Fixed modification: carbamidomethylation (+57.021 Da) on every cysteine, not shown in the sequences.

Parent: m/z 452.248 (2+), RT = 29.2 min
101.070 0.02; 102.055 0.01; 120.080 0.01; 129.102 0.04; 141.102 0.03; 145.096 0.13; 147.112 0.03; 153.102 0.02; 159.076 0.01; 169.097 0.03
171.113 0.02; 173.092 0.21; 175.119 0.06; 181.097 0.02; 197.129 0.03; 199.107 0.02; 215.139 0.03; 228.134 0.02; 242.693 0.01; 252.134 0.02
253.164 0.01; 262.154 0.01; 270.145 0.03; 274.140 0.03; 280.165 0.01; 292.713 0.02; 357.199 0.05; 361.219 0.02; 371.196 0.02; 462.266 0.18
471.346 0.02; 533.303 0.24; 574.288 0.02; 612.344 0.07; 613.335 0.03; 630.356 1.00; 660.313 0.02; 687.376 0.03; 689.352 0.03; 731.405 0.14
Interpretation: TATPATVSR
Reliability: very high
Intensity explained: 86%
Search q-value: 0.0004
Precursor neutral mass: 902.481 Da
Annotated peaks:
* 175.119 = y1 +R
* 262.154 = y2 +S
* 361.219 = y3 +V
* 462.266 = y4 +T
* 533.303 = y5 +A
* 630.356 = y6 +P
* 731.405 = y7 +T
* 173.092 = b2 +TA
* 274.140 = b3 +T
* 371.196 = b4 +P
* 612.344 = y6-H2O
* 613.335 = y6-NH3
* 357.199 = y7-H2O^2
* 145.096 = a2
* 141.102 = internal-PA-CO
* 169.097 = internal-PA
* 171.113 = internal-TP-CO
* 181.097 = internal-TP-H2O
* 199.107 = internal-TP
* 252.134 = internal-ATP-H2O
* 270.145 = internal-ATP

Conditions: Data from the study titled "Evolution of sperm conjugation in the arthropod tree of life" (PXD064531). Experimental condition: organism: Lepyronia quadrangularis; material: spermatostyles (pooled from several males); extract: SDS-PAGE gel slice, in-gel tryptic digest; fraction: gel slice 1. Proteins were digested with trypsin. MS used: Orbitrap Fusion Lumos.